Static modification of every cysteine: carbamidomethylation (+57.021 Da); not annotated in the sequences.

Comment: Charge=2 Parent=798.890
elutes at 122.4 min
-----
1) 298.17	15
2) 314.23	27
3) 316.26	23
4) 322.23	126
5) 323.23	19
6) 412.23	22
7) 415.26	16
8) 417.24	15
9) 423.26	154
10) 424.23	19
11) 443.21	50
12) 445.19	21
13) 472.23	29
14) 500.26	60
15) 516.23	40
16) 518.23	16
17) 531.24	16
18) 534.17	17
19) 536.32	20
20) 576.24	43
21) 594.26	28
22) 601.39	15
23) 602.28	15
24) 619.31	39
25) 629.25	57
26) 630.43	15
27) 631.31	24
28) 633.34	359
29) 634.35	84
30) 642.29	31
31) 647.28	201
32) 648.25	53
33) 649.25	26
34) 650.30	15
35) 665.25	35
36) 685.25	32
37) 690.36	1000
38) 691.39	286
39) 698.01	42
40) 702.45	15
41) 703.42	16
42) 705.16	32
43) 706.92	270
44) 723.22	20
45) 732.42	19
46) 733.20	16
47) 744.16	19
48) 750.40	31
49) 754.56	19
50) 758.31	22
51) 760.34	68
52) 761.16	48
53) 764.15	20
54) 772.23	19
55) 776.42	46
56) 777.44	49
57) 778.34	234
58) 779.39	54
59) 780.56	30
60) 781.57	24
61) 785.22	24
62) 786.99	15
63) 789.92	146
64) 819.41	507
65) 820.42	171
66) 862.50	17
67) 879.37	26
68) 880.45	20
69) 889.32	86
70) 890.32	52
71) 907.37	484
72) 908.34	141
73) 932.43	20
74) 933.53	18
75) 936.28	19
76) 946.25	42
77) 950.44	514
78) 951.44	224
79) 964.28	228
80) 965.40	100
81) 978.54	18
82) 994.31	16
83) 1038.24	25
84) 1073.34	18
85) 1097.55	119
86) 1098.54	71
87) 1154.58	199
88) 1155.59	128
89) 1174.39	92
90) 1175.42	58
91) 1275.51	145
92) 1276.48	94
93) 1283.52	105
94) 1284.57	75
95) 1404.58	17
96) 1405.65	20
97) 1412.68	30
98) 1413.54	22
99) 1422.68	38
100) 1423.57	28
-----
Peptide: AIEEGFMEGPLTFR (99%)
Elemental formula: C72H109N17O22S
Theoretical neutral mass: 1595.7654 Da
Backbone bonds with an ion: 12 of 13
Protein match: Small ribosomal subunit protein mS40 (A0A8W8KU82)
Taxon: Magallana gigas
Stretches of unproven order: A1-I2
Peaks accounted for:
* 314.23 = b(3)
* 322.23 = y(2)
* 423.26 = y(3)
* 424.23 = y(3) M+1
* 443.21 = b(4)
* 472.23 = a(5)
* 500.26 = b(5)
* 536.32 = y(4)
* 619.31 = a(6)
* 629.25 = b(6)-H2O
* 630.43 = b(6)-H2O M+1
* 633.34 = y(5)
* 634.35 = y(5) M+1
* 642.29 = y(11)²⁺
* 647.28 = b(6)
* 648.25 = b(6) M+1
* 690.36 = y(6)
* 691.39 = y(6) M+1
* 706.92 = y(12)²⁺
* 750.40 = a(7)
* 760.34 = b(7)-H2O
* 778.34 = b(7)
* 779.39 = b(7) M+1
* 789.92 = precursor-H2O²⁺
* 819.41 = y(7)
* 820.42 = y(7) M+1
* 879.37 = a(8)
* 889.32 = b(8)-H2O
* 890.32 = b(8)-H2O M+1
* 907.37 = b(8)
* 908.34 = b(8) M+1
* 932.43 = y(8)-H2O
* 950.44 = y(8)
* 951.44 = y(8) M+1
* 964.28 = b(9)
* 965.40 = b(9) M+1
* 1097.55 = y(9)
* 1098.54 = y(9) M+1
* 1154.58 = y(10)
* 1155.59 = y(10) M+1
* 1174.39 = b(11)
* 1175.42 = b(11) M+1
* 1275.51 = b(12)
* 1276.48 = b(12) M+1
* 1283.52 = y(11)
* 1284.57 = y(11) M+1
* 1412.68 = y(12)
* 1413.54 = y(12) M+1
* 1422.68 = b(13)
* 1423.57 = b(13) M+1

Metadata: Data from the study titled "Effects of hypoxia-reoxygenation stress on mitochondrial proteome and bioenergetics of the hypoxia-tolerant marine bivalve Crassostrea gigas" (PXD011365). The sample was prepared from Magallana gigas. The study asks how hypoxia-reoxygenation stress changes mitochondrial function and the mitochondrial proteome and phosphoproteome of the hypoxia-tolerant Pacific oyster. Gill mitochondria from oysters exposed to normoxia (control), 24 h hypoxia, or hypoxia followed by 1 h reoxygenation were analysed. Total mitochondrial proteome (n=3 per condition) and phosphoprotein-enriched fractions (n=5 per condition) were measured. Sample details: material: gill mitochondria; extract: phosphoprotein-enriched mitochondrial proteins. Proteolysis: trypsin. Peptide fragmentation: CID. Fragment masses are of low resolution, good to about 0.5 m/z.